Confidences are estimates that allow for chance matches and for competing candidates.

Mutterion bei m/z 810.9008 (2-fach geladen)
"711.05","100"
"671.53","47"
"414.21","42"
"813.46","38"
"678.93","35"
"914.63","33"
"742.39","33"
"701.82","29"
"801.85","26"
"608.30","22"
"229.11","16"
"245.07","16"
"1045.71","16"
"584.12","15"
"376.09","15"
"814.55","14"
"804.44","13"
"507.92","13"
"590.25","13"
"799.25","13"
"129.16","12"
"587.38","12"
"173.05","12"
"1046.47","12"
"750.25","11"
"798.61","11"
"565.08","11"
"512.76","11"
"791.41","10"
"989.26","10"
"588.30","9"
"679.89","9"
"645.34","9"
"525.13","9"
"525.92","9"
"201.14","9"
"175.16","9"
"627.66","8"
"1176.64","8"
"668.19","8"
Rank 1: SLPM[+15.9949]MMTAAGTVPAAR [75%]; SLPMM[+15.9949]MTAAGTVPAAR [20%]
Neutral mass: 1619.787 Da
Annotated peaks (top candidate):
| m/z | ion |
|---|---|
| 175.16 | y_1 |
| 414.21 | y_4 |
| 671.53 | y_7 |
| 742.39 | y_8 |
| 813.46 | y_9 |
| 914.63 | y_10 |
| 1045.71 | y_11 |
| 1176.64 | y_12 |
| 711.05 | y_14²⁺ |
| 201.14 | b_2 |
| 229.11 | y_2-NH3 |
| 173.05 | a_2 |
| 801.85 | p-H2O²⁺ |
| 814.55 | y_9 iso1 |

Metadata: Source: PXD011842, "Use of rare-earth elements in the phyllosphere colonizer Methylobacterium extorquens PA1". The sample originates from Methylorubrum extorquens PA1. The proteins were cleaved with trypsin. Note that the data were acquired on Orbitrap Fusion with HCD fragmentation. Fragment masses are of low resolution, good to about 0.5 m/z.